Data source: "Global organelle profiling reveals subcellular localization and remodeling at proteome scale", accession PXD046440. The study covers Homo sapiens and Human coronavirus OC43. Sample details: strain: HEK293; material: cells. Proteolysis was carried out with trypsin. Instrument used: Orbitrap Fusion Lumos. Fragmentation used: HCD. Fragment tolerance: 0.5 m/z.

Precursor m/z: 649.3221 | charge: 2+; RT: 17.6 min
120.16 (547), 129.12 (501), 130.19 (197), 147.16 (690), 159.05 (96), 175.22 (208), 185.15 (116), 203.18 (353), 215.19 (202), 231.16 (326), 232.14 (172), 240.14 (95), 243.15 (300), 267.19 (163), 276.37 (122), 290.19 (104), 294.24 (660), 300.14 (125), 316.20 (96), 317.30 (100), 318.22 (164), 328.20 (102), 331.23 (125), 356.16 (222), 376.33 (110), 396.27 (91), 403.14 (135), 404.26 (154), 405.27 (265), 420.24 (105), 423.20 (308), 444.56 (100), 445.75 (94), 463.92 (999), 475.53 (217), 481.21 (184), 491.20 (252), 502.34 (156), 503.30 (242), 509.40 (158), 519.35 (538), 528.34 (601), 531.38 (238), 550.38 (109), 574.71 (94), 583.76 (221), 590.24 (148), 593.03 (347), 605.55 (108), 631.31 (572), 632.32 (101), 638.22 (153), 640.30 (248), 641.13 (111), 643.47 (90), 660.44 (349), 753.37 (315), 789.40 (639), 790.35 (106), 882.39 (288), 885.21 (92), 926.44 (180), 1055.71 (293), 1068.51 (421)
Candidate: LEEHEESLVGR
Confidence in the match: 99%
Modifications: none
Elemental formula: C54H88N16O21
Protein: Golgin subfamily B member 1 (GOLGB1, Q14789)
Protein positions: 261-271
Species: Homo sapiens
Assignments:
120.16 547 ?
129.12 501 ?
130.19 197 ?
147.16 690 ?
159.05 96 ?
175.22 208 y1+
185.15 116 ?
203.18 353 ?
215.19 202 a2+ or y2-NH3+
231.16 326 ?
232.14 172 y2+
240.14 95 ?
243.15 300 b2+
267.19 163 ?
276.37 122 ?
290.19 104 ?
294.24 660 ?
300.14 125 ?
316.20 96 ?
317.30 100 ?
318.22 164 ?
328.20 102 ?
331.23 125 y3+
356.16 222 ?
376.33 110 ?
396.27 91 ?
403.14 135 ?
404.26 154 ?
405.27 265 ?
420.24 105 ?
423.20 308 ?
444.56 100 ?
445.75 94 ?
463.92 999 y8++
475.53 217 ?
481.21 184 a4+
491.20 252 b4-H2O+
502.34 156 ?
503.30 242 ?
509.40 158 b4+
519.35 538 ?
528.34 601 y9++
531.38 238 y5+
550.38 109 ?
574.71 94 ?
583.76 221 ?
590.24 148 ?
593.03 347 y10++
605.55 108 ?
631.31 572 ?
632.32 101 ?
638.22 153 b5+
640.30 248 p-H2O++
641.13 111 ?
643.47 90 ?
660.44 349 y6+
753.37 315 ?
789.40 639 y7+
790.35 106 y7+ iso1
882.39 288 ?
885.21 92 ?
926.44 180 y8+
1055.71 293 ?
1068.51 421 ?